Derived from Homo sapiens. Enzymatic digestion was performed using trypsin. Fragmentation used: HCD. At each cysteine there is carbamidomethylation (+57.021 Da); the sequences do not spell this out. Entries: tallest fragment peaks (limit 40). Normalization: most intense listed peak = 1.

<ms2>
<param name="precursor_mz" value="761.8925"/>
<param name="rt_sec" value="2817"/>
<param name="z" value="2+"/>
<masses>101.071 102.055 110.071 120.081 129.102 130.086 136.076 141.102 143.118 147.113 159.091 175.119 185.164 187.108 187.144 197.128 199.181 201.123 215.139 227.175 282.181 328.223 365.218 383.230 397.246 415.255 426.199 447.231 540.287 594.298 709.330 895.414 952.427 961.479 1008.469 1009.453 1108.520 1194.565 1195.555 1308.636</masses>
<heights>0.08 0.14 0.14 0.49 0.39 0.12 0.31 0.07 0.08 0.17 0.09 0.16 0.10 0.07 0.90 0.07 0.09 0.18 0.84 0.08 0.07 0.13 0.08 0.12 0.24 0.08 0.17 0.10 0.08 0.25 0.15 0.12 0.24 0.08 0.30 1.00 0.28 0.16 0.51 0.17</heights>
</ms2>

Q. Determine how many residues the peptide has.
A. Length: 14 residues.

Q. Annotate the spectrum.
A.
m/z 175.119: y1
m/z 447.231: y4
m/z 594.298: y5
m/z 709.330: y6
m/z 895.414: y7
m/z 952.427: y8
m/z 1009.453: y9
m/z 1108.520: y10
m/z 1195.555: y11
m/z 1308.636: y12
m/z 215.139: b2
m/z 328.223: b3
m/z 415.255: b4
m/z 197.128: b2-H2O
m/z 397.246: b4-H2O
m/z 187.144: a2
m/z 187.108: SV internal
m/z 199.181: LL-CO internal
m/z 201.123: LS internal
m/z 227.175: LL internal
m/z 101.071: imm. Q
m/z 120.081: imm. F
m/z 159.091: imm. W

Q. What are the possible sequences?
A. TLLSVGGWN(+0.98)FGSQR
Match confidence: very strong, 99%

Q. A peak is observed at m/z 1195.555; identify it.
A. For m/z 1195.555, the assignment is y11: the last 11 residues (SVGGWNFGSQR), charge 1+.

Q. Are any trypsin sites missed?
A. No site was missed.